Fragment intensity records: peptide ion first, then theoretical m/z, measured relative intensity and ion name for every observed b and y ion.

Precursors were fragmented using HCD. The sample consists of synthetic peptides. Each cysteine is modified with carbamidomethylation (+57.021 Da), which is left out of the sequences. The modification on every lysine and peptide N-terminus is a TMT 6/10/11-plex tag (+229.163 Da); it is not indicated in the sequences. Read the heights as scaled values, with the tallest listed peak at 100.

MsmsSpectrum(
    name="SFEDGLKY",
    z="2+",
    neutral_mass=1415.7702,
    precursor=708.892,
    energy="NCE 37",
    data=[(317.202, 24, "b1"), (464.271, 13, "b2"), (539.339, 42, "y2"), (593.313, 24, "b3"), (618.355, 24, "b7²⁺"), (652.423, 7, "y3"), (708.340, 100, "b4"), (765.362, 43, "b5"), (824.472, 22, "y5"), (878.446, 37, "b6"), (953.514, 13, "y6"), (1100.583, 12, "y7")]
)

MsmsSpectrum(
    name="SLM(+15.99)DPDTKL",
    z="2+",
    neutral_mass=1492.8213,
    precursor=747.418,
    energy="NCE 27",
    data=[(317.202, 8, "b1"), (430.286, 8, "b2"), (489.360, 3, "y2"), (577.322, 5, "b3"), (590.407, 47, "y3"), (681.871, 19, "b8²⁺"), (692.349, 94, "b4"), (705.434, 1, "y4"), (802.487, 100, "y5"), (904.428, 25, "b6"), (917.514, 5, "y6"), (1064.550, 3, "y7"), (1177.634, 2, "y8")]
)

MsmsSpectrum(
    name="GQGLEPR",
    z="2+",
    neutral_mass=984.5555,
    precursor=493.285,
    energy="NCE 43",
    data=[(175.119, 56, "y1"), (272.172, 100, "y2"), (287.192, 6, "b1"), (415.250, 8, "b2"), (472.272, 33, "b3"), (571.320, 4, "y5"), (585.356, 27, "b4"), (699.378, 3, "y6"), (714.398, 23, "b5")]
)

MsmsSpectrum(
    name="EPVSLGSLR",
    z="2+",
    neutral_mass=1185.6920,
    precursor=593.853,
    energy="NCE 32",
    data=[(175.119, 36, "y1"), (288.203, 3, "y2"), (359.213, 100, "b1"), (375.235, 1, "y3"), (414.751, 2, "y8²⁺"), (432.257, 4, "y4"), (456.266, 3, "b2"), (545.341, 3, "y5"), (555.334, 9, "b3"), (632.373, 6, "y6"), (642.366, 11, "b4"), (731.441, 2, "y7"), (755.450, 5, "b5"), (812.472, 8, "b6"), (828.494, 57, "y8"), (899.504, 12, "b7"), (1012.588, 6, "b8")]
)

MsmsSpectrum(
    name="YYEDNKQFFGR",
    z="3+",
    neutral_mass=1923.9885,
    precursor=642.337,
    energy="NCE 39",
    data=[(175.119, 44, "y1"), (232.140, 15, "y2"), (379.209, 14, "y3"), (393.234, 44, "b1"), (506.301, 7, "y6²⁺"), (526.277, 13, "y4"), (556.297, 24, "b2"), (563.322, 100, "y7²⁺"), (620.835, 14, "y8²⁺"), (654.336, 11, "y5"), (685.339, 24, "b3"), (700.367, 42, "b7²⁺"), (766.888, 20, "y10²⁺"), (773.901, 13, "b8²⁺"), (800.366, 50, "b4"), (847.435, 4, "b9²⁺"), (875.946, 17, "b10²⁺"), (914.409, 7, "b5"), (1125.637, 2, "y7"), (1240.664, 1, "y8")]
)

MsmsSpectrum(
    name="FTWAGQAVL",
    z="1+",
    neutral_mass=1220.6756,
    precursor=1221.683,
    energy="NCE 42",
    data=[(231.170, 1, "y2"), (377.239, 100, "b1"), (478.286, 86, "b2"), (664.366, 28, "b3"), (735.403, 18, "b4"), (792.424, 15, "b5"), (920.483, 8, "b6")]
)

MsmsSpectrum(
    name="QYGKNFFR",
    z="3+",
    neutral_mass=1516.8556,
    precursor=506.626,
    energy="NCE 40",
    data=[(120.081, 81, "immonium F"), (175.119, 97, "y1"), (322.187, 10, "y2"), (358.229, 51, "b1"), (468.289, 46, "b4²⁺"), (469.256, 8, "y3"), (470.782, 2, "y5²⁺"), (499.293, 14, "y6²⁺"), (521.292, 14, "b2"), (525.311, 100, "b5²⁺"), (578.314, 6, "b3"), (580.824, 29, "y7²⁺"), (583.299, 7, "y4"), (598.845, 32, "b6²⁺"), (672.379, 26, "b7²⁺"), (997.578, 2, "y6"), (1160.641, 5, "y7")]
)

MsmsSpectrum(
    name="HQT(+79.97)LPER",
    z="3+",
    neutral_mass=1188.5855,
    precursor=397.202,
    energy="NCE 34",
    data=[(175.119, 33, "y1"), (184.118, 12, "b1²⁺"), (201.111, 14, "y3²⁺"), (248.147, 14, "b2²⁺"), (304.162, 11, "y2"), (338.654, 3, "b3²⁺"), (367.229, 61, "b1"), (401.214, 100, "y3"), (495.288, 10, "b2"), (514.298, 16, "y4")]
)

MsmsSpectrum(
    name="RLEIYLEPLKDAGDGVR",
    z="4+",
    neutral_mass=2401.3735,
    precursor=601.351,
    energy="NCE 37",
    data=[(175.119, 33, "y1"), (193.639, 6, "b1²⁺"), (250.181, 1, "b2²⁺"), (314.703, 42, "b3²⁺"), (331.209, 86, "y3"), (371.245, 11, "b4²⁺"), (386.271, 3, "b1"), (419.577, 11, "y10³⁺"), (446.236, 2, "y4"), (452.776, 40, "b5²⁺"), (499.355, 1, "b2"), (503.257, 7, "y5"), (509.318, 36, "b6²⁺"), (523.793, 10, "y8²⁺"), (572.027, 8, "b10³⁺"), (573.840, 83, "b7²⁺"), (580.335, 9, "y9²⁺"), (610.369, 36, "b11³⁺"), (622.366, 9, "b8²⁺"), (628.398, 7, "b3"), (628.862, 100, "y10²⁺"), (634.048, 5, "b12³⁺"), (653.056, 3, "b13³⁺"), (678.908, 3, "b9²⁺"), (689.321, 11, "y7"), (691.398, 40, "b14³⁺"), (693.383, 21, "y11²⁺"), (710.405, 14, "b15³⁺"), (741.482, 6, "b4"), (743.428, 7, "b16³⁺"), (749.925, 17, "y12²⁺"), (831.457, 9, "y13²⁺"), (887.999, 5, "y14²⁺"), (904.545, 9, "b5"), (1017.629, 5, "b6"), (1036.593, 1, "b14²⁺"), (1046.579, 1, "y8"), (1065.104, 3, "b15²⁺"), (1146.672, 10, "b7")]
)

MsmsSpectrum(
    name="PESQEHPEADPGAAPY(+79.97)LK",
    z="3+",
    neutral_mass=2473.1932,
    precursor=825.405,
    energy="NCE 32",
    data=[(376.276, 21, "y1"), (415.225, 52, "y4²⁺"), (450.743, 12, "y5²⁺"), (456.266, 6, "b2"), (469.232, 22, "b6²⁺"), (489.360, 8, "y2"), (517.759, 4, "b7²⁺"), (563.299, 21, "y8²⁺"), (582.280, 27, "b8²⁺"), (617.799, 13, "b9²⁺"), (671.356, 6, "b4"), (675.312, 100, "b10²⁺"), (732.389, 3, "y3"), (752.349, 13, "b12²⁺"), (769.379, 4, "y12²⁺"), (787.868, 25, "b13²⁺"), (800.399, 30, "b5"), (823.386, 21, "b14²⁺"), (829.442, 96, "y4"), (900.479, 24, "y5"), (937.458, 50, "b6"), (971.516, 5, "y6"), (1125.591, 37, "y8"), (1349.617, 14, "b10")]
)

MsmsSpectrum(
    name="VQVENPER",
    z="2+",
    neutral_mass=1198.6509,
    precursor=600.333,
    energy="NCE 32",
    data=[(175.119, 100, "y1"), (329.239, 48, "b1"), (401.214, 17, "y3"), (457.297, 31, "b2"), (515.257, 57, "y4"), (556.366, 22, "b3"), (644.300, 9, "y5"), (685.408, 78, "b4"), (743.368, 19, "y6"), (799.451, 92, "b5"), (871.427, 63, "y7"), (896.504, 5, "b6"), (1025.547, 68, "b7")]
)